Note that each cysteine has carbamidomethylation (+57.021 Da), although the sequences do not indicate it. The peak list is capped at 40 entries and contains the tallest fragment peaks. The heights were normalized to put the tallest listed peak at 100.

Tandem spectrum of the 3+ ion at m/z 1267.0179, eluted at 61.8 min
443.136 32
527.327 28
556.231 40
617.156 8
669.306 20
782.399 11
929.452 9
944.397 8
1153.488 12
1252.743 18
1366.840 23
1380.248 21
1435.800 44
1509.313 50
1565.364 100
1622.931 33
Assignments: 443.14 = b4 | 527.33 = y5 | 556.23 = b5 | 669.31 = b6 | 782.40 = b7 | 929.45 = b8 | 1252.74 = y12 | 1435.80 = y29++ | 1509.31 = y30++ | 1622.93 = y16
Best hit: [Gln->pyro-Glu]-QSDEIILFIDEVHTLIGAGAAEGAIDAANILKPALAR (0.60)

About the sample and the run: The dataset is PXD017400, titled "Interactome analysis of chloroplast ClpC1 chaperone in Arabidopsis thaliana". Species of origin: Arabidopsis thaliana. The sample: material: rosette leaf, StrepTactin affinity eluate. Cleaved with trypsin. Which instrument? Q Exactive.